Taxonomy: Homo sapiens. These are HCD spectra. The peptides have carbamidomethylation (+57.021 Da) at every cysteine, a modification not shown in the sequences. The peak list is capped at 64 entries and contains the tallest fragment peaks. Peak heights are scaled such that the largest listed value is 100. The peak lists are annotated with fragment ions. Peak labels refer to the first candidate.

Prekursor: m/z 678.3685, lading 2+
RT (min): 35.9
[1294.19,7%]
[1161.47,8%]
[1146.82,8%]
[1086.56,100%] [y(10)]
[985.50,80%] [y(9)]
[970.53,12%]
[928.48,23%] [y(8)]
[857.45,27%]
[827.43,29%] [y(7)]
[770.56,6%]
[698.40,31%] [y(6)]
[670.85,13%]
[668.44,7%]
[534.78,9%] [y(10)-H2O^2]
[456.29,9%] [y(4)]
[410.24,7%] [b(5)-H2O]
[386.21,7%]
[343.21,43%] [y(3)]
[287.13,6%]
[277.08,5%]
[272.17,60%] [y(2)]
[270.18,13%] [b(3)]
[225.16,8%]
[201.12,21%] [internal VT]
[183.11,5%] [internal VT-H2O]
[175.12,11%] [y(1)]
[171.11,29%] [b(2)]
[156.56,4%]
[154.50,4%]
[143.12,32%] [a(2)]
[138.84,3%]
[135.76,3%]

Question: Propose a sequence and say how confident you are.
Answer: GLVTGTENQLAPR
Confidence: very strong, 99%

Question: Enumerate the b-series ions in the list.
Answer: b2 and b3.

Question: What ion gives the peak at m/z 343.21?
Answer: m/z 343.21 = y(3); the last 3 residues (APR), charge 1+.